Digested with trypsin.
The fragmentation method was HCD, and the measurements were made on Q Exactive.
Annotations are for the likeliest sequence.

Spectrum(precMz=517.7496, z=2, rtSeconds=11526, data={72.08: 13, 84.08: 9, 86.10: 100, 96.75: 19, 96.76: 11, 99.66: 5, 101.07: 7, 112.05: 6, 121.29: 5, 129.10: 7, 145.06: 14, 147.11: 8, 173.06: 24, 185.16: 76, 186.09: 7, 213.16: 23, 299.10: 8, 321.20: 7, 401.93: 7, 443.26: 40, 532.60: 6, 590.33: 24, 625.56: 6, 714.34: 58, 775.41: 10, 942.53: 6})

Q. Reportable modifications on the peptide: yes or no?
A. No, none to report.

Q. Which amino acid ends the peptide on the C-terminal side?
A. Lysine, K.

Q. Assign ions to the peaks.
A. y1 147.11, y4 443.26, y5 590.33, y7 775.41, b2 173.06, y1-H2O 129.10, b4-H2O 299.10, a2 145.06, immonium K-NH3 84.08, immonium Q 101.07

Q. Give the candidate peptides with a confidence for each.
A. DGSGQFPAQK [99%]

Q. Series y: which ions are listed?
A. y1, y4, y5 and y7.

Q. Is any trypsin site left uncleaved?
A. It has none.

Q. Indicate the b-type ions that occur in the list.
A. b2.